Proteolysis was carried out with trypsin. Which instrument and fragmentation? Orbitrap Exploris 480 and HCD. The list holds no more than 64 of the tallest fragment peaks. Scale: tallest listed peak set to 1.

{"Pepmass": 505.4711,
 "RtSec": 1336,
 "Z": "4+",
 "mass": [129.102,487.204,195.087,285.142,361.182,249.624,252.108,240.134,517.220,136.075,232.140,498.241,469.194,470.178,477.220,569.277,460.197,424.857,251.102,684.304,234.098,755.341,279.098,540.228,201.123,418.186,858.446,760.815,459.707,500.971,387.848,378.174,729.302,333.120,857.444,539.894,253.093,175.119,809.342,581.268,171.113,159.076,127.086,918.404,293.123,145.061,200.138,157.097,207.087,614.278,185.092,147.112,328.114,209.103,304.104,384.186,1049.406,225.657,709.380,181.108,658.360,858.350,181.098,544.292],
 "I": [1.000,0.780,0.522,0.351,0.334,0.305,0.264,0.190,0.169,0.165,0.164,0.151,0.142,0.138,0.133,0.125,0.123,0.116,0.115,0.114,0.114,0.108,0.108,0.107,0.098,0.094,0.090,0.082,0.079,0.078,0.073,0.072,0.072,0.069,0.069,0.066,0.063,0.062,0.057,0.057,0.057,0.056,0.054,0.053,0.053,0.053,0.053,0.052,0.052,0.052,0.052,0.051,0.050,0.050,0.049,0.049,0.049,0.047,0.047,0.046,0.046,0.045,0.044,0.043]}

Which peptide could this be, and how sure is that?
GSEKPDDEKDYADAHEGR - confident

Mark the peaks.
imm Y = 136.08 | b2 = 145.06 | y1 = 175.12 | y3 2+ = 181.10 | y2 = 232.14 | y4 2+ = 249.62 | y5 2+ = 285.14 | internal-PDD = 328.11 | y3 = 361.18 | y7 2+ = 378.17 | b4-H2O = 384.19 | y10 3+ = 387.85 | y8 2+ = 459.71 | y4 = 498.24 | parent-H2O 4+ = 500.97 | y9 2+ = 517.22 | y14 3+ = 539.89 | y14 3+ 13C = 540.23 | y5 = 569.28 | y10 2+ = 581.27 | b6 = 614.28 | y6 = 684.30 | b7 = 729.30 | y7 = 755.34 | y13 2+ = 760.82 | y14 2+ = 809.34 | b8 = 858.35 | y8 = 918.40

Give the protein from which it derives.
Uncharacterized protein (Mp_7g08290, A0AAF6BXD1), residues 397 to 414; the same sequence is also encoded elsewhere (other genes: 1).

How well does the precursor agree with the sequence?
We calculate m/z 505.4726, so the error is -3.0 ppm.